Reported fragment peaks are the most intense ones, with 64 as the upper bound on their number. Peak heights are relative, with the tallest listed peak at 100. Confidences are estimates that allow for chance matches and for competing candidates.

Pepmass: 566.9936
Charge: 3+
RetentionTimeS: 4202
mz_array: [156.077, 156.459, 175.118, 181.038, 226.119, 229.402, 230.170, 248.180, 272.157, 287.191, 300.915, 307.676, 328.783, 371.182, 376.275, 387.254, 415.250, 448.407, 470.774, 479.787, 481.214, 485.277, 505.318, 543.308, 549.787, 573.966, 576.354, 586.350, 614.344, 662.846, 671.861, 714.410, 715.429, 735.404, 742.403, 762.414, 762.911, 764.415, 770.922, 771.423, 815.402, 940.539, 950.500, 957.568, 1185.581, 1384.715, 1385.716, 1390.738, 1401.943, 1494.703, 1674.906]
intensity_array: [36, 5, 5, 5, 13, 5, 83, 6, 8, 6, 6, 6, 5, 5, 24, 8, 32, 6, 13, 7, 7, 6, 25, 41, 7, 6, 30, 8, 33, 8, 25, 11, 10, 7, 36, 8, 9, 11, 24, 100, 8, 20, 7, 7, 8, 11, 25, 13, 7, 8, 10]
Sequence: (+229.16)-GQQAQPQRAEK(+229.16) (very strong)
Molecular formula: C66[13C]8H125N21[15N]2O22 | Calculated monoisotopic mass: 1697.9579 Da | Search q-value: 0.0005 | Protein match: Pleckstrin homology domain-containing family A member 7 (PLEKHA7, Q6IQ23) | Protein positions: 383-393 | Organism: Homo sapiens | Observed mass: 1697.959 Da
Fragment ions: 230.170 (intact tag), 287.191 (b1+), 376.275 (y1+), 387.254 (a2+), 415.250 (b2+), 470.774 (y6-NH3++), 505.318 (y2+), 543.308 (b3+), 576.354 (y3+), 586.350 (a4+), 614.344 (b4+), 714.410 (a5+), 715.429 (y4-NH3+), 742.403 (b5+), 940.539 (y6-NH3+), 957.568 (y6+)

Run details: organism=Homo sapiens. Conditions of this sample: material: lung tissue; clinical group: never-smoker lung adenocarcinoma without EGFR or ALK alteration; extract: tryptic peptides, high-pH reversed-phase fraction, global proteome; fraction: 8. Proteolysis was carried out with trypsin. Instrument: Q Exactive (fragmentation by HCD).